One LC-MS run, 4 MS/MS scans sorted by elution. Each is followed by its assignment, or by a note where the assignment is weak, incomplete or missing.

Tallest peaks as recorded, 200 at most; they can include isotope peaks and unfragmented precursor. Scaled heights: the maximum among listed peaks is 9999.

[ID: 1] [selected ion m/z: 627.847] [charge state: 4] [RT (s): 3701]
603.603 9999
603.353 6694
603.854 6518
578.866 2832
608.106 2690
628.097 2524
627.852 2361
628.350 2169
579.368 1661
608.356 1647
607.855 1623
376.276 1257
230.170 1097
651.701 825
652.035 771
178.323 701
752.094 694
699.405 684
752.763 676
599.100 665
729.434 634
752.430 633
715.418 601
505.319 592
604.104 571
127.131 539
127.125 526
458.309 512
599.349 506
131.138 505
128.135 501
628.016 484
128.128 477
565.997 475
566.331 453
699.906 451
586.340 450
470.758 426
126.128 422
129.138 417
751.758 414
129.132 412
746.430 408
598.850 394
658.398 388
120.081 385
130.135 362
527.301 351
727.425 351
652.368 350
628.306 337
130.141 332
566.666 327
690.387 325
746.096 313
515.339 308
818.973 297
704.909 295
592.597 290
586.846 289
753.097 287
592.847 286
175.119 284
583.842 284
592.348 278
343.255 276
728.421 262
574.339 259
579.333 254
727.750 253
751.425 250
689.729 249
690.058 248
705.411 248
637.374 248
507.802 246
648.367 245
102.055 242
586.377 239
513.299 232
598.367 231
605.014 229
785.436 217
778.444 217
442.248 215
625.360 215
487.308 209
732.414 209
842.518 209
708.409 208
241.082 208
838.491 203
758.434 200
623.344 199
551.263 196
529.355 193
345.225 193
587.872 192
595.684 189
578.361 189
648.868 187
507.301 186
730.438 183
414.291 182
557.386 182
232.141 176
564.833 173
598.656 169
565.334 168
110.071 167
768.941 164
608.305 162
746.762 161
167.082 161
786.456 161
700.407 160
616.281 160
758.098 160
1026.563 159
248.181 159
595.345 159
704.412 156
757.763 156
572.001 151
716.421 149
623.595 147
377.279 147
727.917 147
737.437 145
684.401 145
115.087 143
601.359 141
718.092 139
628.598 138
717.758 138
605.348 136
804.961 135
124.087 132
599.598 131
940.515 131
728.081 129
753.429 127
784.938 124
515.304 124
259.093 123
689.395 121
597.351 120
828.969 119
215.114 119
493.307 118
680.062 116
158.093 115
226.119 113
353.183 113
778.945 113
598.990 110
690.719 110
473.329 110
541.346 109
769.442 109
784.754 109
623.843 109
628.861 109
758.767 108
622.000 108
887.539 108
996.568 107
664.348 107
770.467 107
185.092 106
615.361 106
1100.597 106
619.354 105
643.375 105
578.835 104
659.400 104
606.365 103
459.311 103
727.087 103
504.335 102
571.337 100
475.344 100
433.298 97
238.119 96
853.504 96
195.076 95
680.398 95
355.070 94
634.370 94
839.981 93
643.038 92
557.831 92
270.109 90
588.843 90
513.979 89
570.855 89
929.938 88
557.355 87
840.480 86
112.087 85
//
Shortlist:
1. (tmt)-LATAEAARPQGLFTRGT(ph)LLGR 0.70
2. (tmt)-LATAEAARPQGLFT(ph)RGTLLGR 0.25
The fragments leave the site open.
Annotated peaks, taking the likeliest candidate: 102.055 immonium E, 112.087 immonium R-NH3, 120.081 immonium F, 126.128 tag reporter, 127.125 tag reporter, 127.131 tag reporter, 128.128 tag reporter, 128.135 tag reporter, 129.132 tag reporter, 129.138 tag reporter, 130.135 tag reporter, 130.141 tag reporter, 131.138 tag reporter, 158.093 y1-NH3, 175.119 y1, 215.114 y2-NH3, 230.170 tag ion, 232.141 y2, 343.255 b1, 345.225 y3, 414.291 b2, 458.309 y4, 459.311 y4 isotope, 507.301 b8²⁺, 515.339 b3, 541.346 y5-H3PO4, 586.377 b4, 598.367 y6-H3PO4, 598.656 y16³⁺, 598.990 y16³⁺ isotope, 603.353 parent-H3PO4⁴⁺, 603.603 parent-H3PO4⁴⁺ isotope, 603.854 parent-H3PO4⁴⁺ 2nd isotope, 604.104 parent-H3PO4⁴⁺ 3rd isotope, 605.014 b15³⁺, 605.348 b15³⁺ isotope, 623.344 parent-H2O⁴⁺, 623.595 parent-NH3⁴⁺, 623.843 parent-NH3⁴⁺ isotope, 648.367 b11²⁺, 648.868 b11²⁺ isotope, 699.405 y13-H3PO4²⁺, 699.906 y13-H3PO4²⁺ isotope, 700.407 y13-H3PO4²⁺ 2nd isotope, 704.909 b12²⁺, 705.411 b12²⁺ isotope, 715.418 b5, 716.421 b5 isotope, 778.444 b13²⁺, 778.945 b13²⁺ isotope, 786.456 b6, 828.969 b14²⁺, 996.568 b8-NH3

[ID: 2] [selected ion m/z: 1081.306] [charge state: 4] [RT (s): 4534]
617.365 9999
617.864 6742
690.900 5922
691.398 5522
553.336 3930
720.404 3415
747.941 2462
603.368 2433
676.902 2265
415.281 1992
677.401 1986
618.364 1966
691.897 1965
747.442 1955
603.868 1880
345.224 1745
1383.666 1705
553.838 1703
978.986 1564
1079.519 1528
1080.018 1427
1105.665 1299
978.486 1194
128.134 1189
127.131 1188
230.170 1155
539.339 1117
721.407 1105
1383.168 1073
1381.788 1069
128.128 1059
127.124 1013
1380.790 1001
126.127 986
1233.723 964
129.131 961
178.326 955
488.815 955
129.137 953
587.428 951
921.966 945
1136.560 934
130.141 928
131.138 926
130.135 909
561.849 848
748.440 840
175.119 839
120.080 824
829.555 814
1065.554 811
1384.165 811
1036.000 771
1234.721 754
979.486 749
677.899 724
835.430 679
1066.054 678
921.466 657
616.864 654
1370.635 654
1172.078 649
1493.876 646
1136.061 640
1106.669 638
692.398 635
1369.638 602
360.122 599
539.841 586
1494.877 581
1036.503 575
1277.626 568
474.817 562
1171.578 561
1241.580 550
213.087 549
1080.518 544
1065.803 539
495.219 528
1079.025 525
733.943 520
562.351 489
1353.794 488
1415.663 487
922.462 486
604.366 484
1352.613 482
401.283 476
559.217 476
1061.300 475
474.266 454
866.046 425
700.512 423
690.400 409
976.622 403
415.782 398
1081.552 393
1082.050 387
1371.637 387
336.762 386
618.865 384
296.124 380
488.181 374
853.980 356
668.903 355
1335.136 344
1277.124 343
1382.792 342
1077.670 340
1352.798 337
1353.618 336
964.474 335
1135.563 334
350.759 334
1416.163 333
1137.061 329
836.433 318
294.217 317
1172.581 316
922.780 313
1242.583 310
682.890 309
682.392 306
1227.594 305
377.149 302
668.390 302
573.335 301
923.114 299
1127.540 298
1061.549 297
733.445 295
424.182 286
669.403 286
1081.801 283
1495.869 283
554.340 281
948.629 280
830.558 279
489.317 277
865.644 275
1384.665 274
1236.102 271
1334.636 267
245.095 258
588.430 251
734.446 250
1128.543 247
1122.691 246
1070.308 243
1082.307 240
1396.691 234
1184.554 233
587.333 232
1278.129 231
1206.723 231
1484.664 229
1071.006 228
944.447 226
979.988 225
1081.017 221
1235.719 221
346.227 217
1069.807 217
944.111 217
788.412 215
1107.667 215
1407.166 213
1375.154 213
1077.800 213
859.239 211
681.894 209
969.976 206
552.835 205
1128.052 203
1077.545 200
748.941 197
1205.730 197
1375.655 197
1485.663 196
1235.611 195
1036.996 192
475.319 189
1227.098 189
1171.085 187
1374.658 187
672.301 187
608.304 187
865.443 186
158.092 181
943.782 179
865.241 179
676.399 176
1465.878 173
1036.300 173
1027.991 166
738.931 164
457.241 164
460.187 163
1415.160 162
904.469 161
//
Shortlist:
1. (tmt)-K(tmt)IEFEQFLPMMQAISN(deam)NK(tmt)DQGGYEDFVEGLR 0.60
2. (tmt)-K(tmt)IEFEQFLPMMQAISNN(deam)K(tmt)DQGGYEDFVEGLR 0.35
The fragments leave the site open.
Annotated peaks, taking the likeliest candidate: 120.080 immonium F, 126.127 tag reporter, 127.124 tag reporter, 127.131 tag reporter, 128.128 tag reporter, 128.134 tag reporter, 129.131 tag reporter, 129.137 tag reporter, 130.135 tag reporter, 130.141 tag reporter, 131.138 tag reporter, 158.092 y1-NH3, 175.119 y1, 230.170 tag ion, 294.217 b1²⁺, 345.224 y3, 346.227 y3 isotope, 350.759 b2²⁺, 415.281 b3²⁺, 415.782 b3²⁺ isotope, 457.241 y4-NH3, 474.266 y4, 488.815 b4²⁺, 489.317 b4²⁺ isotope, 553.336 b5²⁺, 553.838 b5²⁺ isotope, 554.340 b5²⁺ 2nd isotope, 573.335 y5, 587.333 int(N(deam)NK(tmt)), 587.428 b1, 588.430 b1 isotope, 617.365 b6²⁺, 617.864 b6²⁺ isotope, 618.364 b6²⁺ 2nd isotope, 618.865 b6²⁺ 3rd isotope, 681.894 b7-H2O²⁺, 682.392 b7-NH3²⁺, 682.890 b7-NH3²⁺ isotope, 690.900 b7²⁺, 691.398 b7²⁺ isotope, 691.897 b7²⁺ 2nd isotope, 692.398 b7²⁺ 3rd isotope, 700.512 b2, 720.404 y6, 721.407 y6 isotope, 738.931 b8-NH3²⁺, 747.442 b8²⁺, 747.941 b8²⁺ isotope, 748.440 b8²⁺ 2nd isotope, 748.941 b8²⁺ 3rd isotope, 829.555 b3, 830.558 b3 isotope, 835.430 y7, 836.433 y7 isotope, 921.466 y14²⁺, 921.966 y14²⁺ isotope, 922.462 y14²⁺ 2nd isotope, 943.782 y23³⁺, 944.111 y23³⁺ isotope, 944.447 y23³⁺ 2nd isotope, 948.629 a4, 964.474 y8, 969.976 y15-NH3²⁺, 976.622 b4, 978.486 y15²⁺, 978.986 y15²⁺ isotope, 979.486 y15²⁺ 2nd isotope, 979.988 y15²⁺ 3rd isotope, 1036.000 y16²⁺, 1036.503 y16²⁺ isotope, 1036.996 y16²⁺ 2nd isotope, 1071.006 y17-NH3²⁺, 1077.670 a5, 1079.519 y17²⁺, 1080.018 y17²⁺ isotope, 1080.518 y17²⁺ 2nd isotope, 1081.017 y17²⁺ 3rd isotope, 1105.665 b5, 1106.669 b5 isotope, 1107.667 b5 2nd isotope, 1127.540 y9, 1128.543 y9 isotope, 1136.061 y18²⁺, 1136.560 y18²⁺ isotope, 1137.061 y18²⁺ 2nd isotope, 1171.578 y19²⁺, 1172.078 y19²⁺ isotope, 1172.581 y19²⁺ 2nd isotope, 1184.554 y10, 1205.730 a6, 1206.723 a6 isotope, 1227.098 y20-NH3²⁺, 1227.594 y20-NH3²⁺ isotope, 1233.723 b6, 1234.721 b6 isotope, 1235.611 y20²⁺, 1235.719 b6 2nd isotope, 1236.102 y20²⁺ isotope, 1241.580 y11, 1242.583 y11 isotope, 1352.613 y12-NH3, 1352.798 a7, 1353.618 y12-NH3 isotope, 1353.794 a7 isotope, 1369.638 y12, 1370.635 y12 isotope, 1371.637 y12 2nd isotope, 1380.790 b7, 1381.788 b7 isotope, 1382.792 b7 2nd isotope, 1415.160 y23²⁺, 1415.663 y23²⁺ isotope, 1416.163 y23²⁺ 2nd isotope, 1465.878 a8, 1484.664 y13, 1485.663 y13 isotope, 1493.876 b8, 1494.877 b8 isotope, 1495.869 b8 2nd isotope

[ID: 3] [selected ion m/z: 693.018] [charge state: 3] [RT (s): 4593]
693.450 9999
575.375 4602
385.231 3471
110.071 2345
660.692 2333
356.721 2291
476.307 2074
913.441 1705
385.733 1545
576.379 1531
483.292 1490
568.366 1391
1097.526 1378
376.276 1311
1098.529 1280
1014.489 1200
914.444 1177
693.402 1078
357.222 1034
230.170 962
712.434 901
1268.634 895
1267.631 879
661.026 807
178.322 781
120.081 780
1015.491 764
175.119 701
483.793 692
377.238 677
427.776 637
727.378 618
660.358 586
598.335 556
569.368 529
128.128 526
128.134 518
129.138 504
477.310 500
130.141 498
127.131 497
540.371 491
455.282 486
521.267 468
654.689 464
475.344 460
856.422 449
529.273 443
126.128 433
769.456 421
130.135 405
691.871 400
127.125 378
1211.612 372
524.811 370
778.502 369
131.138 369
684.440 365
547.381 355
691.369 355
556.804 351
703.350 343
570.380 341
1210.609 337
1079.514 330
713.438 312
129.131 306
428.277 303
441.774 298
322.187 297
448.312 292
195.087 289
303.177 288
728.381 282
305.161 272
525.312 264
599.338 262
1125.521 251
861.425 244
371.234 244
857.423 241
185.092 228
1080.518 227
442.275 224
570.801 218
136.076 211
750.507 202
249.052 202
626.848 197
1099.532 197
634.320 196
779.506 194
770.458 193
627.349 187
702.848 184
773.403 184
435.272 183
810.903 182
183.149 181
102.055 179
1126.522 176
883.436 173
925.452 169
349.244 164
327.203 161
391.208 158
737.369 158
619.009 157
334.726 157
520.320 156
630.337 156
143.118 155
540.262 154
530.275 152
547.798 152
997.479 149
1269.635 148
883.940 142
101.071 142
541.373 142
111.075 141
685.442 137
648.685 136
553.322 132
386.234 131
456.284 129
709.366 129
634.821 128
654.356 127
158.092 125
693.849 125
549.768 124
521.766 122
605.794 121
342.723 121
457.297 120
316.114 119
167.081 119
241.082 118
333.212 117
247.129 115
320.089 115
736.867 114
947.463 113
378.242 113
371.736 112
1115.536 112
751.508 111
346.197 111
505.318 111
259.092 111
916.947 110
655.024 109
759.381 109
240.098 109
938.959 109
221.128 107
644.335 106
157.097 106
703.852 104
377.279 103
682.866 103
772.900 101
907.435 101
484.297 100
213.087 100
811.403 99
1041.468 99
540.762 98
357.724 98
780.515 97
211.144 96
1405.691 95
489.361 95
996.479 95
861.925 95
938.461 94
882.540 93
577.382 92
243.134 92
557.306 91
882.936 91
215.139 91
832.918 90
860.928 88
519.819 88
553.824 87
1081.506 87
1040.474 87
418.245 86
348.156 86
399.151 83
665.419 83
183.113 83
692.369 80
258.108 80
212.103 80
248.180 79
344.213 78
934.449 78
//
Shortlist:
1. (tmt)-FVVHGLT(ph)TGEQ(deam)YIFR 0.90
Annotated peaks: 102.055 immonium E, 110.071 immonium H, 111.075 immonium H isotope, 120.081 immonium F, 126.128 tag reporter, 127.125 tag reporter, 127.131 tag reporter, 128.128 tag reporter, 128.134 tag reporter, 129.131 tag reporter, 129.138 tag reporter, 130.135 tag reporter, 130.141 tag reporter, 131.138 tag reporter, 136.076 immonium Y, 158.092 y1-NH3, 175.119 y1, 195.087 int(HG), 230.170 tag ion, 241.082 int(EQ(deam)-H2O), 259.092 int(EQ(deam)), 305.161 y2-NH3, 316.114 int(GEQ(deam)), 322.187 y2, 349.244 a1, 356.721 b4²⁺, 357.222 b4²⁺ isotope, 357.724 b4²⁺ 2nd isotope, 377.238 b1, 378.242 b1 isotope, 385.231 b5²⁺, 385.733 b5²⁺ isotope, 386.234 b5²⁺ 2nd isotope, 418.245 y3-NH3, 435.272 y3, 441.774 b6²⁺, 442.275 b6²⁺ isotope, 448.312 a2, 476.307 b2, 477.310 b2 isotope, 483.292 b7-H3PO4²⁺, 483.793 b7-H3PO4²⁺ isotope, 484.297 b7-H3PO4²⁺ 2nd isotope, 547.381 a3, 575.375 b3, 576.379 b3 isotope, 577.382 b3 2nd isotope, 598.335 y4, 599.338 y4 isotope, 626.848 b10-H3PO4²⁺, 627.349 b10-H3PO4²⁺ isotope, 634.320 y11-H3PO4²⁺, 634.821 y11-H3PO4²⁺ isotope, 660.358 parent-H3PO4³⁺, 684.440 a4, 685.442 a4 isotope, 691.369 b11-H3PO4²⁺, 691.871 b11-H3PO4²⁺ isotope, 692.369 b11-H3PO4²⁺ 2nd isotope, 702.848 y12-H3PO4²⁺, 712.434 b4, 713.438 b4 isotope, 727.378 y5, 728.381 y5 isotope, 769.456 b5, 770.458 b5 isotope, 772.900 b12-H3PO4²⁺, 773.403 b12-H3PO4²⁺ isotope, 856.422 y6, 857.423 y6 isotope, 882.540 b6, 913.441 y7, 914.444 y7 isotope, 996.479 y8-H2O, 1014.489 y8, 1015.491 y8 isotope, 1097.526 y9-H3PO4, 1098.529 y9-H3PO4 isotope, 1099.532 y9-H3PO4 2nd isotope, 1210.609 y10-H3PO4, 1211.612 y10-H3PO4 isotope, 1267.631 y11-H3PO4, 1268.634 y11-H3PO4 isotope, 1269.635 y11-H3PO4 2nd isotope

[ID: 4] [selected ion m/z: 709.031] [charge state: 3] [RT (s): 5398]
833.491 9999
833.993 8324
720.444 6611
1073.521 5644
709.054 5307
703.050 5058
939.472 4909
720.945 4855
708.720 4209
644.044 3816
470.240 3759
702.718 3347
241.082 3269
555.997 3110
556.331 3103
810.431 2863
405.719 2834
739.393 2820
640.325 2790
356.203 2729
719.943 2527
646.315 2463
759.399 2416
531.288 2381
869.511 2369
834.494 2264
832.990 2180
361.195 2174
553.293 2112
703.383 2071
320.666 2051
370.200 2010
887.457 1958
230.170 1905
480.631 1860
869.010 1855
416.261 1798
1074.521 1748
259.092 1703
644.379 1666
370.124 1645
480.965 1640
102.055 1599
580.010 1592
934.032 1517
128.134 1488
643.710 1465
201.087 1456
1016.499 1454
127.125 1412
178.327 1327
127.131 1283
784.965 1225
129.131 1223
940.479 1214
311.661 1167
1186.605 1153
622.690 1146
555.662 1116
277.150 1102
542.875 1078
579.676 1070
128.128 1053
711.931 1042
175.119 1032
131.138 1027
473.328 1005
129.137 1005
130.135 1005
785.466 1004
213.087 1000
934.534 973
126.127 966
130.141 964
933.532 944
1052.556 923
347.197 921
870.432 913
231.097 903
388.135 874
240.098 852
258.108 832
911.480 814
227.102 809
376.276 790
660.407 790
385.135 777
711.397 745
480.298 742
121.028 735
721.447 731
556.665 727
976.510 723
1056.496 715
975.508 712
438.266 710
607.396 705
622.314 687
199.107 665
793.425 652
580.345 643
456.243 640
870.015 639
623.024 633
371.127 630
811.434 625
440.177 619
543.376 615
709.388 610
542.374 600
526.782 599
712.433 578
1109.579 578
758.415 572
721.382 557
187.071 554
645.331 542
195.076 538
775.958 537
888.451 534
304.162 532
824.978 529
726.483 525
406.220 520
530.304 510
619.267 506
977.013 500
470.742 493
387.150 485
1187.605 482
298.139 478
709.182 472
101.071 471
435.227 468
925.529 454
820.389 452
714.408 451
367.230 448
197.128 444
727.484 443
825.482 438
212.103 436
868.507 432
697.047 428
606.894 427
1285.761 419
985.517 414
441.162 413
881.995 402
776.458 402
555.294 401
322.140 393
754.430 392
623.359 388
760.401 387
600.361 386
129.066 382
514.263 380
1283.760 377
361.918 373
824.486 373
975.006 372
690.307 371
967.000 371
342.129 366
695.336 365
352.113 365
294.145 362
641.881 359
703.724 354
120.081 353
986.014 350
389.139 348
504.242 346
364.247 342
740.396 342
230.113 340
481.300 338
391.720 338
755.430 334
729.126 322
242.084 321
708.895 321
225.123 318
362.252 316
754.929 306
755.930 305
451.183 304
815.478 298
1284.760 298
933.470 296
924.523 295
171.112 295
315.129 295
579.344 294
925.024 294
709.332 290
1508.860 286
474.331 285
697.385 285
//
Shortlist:
1. (tmt)-HADSVAELGEQIDN(deam)LQR 0.65
2. (tmt)-HADSVAELGEQIDNLQ(deam)R 0.25
The fragments leave the site open.
Annotated peaks, taking the likeliest candidate: 101.071 immonium Q, 102.055 immonium E, 126.127 tag reporter, 127.125 tag reporter, 127.131 tag reporter, 128.128 tag reporter, 128.134 tag reporter, 129.131 tag reporter, 129.137 tag reporter, 130.135 tag reporter, 130.141 tag reporter, 131.138 tag reporter, 175.119 y1, 230.170 tag ion, 277.150 b3²⁺, 311.661 b4-H2O²⁺, 315.129 int(GEQ), 320.666 b4²⁺, 361.195 b5-H2O²⁺, 367.230 b1, 370.200 b5²⁺, 405.719 b6²⁺, 406.220 b6²⁺ isotope, 416.261 y3, 435.227 y7-H2O²⁺, 438.266 b2, 470.240 b7²⁺, 470.742 b7²⁺ isotope, 514.263 y4-NH3, 526.782 b8²⁺, 531.288 y4, 553.293 b3, 555.294 b9²⁺, 622.314 b4-H2O, 640.325 b4, 646.315 y5, 711.397 a5, 721.382 b5-H2O, 739.393 b5, 740.396 b5 isotope, 759.399 y6, 760.401 y6 isotope, 810.431 b6, 811.434 b6 isotope, 870.432 y7-NH3, 887.457 y7, 911.480 a7, 939.472 b7, 940.479 b7 isotope, 1016.499 y8, 1052.556 b8, 1056.496 y9-NH3, 1073.521 y9, 1074.521 y9 isotope, 1109.579 b9, 1186.605 y10, 1187.605 y10 isotope

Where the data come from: Origin (species): Mus musculus. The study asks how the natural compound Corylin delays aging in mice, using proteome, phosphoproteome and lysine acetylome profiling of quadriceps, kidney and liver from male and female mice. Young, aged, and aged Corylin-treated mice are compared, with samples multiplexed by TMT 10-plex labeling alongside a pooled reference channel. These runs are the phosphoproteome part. Experimental condition: strain: C57BL/6J; material: quadriceps muscle; extract: TiO2 phosphopeptide enrichment (acetyl-lysine flow-through); sex: male; mixed groups: young, aged, aged + Corylin, pooled reference. Proteolytic enzyme: trypsin. Acquisition was done on Orbitrap Fusion Lumos.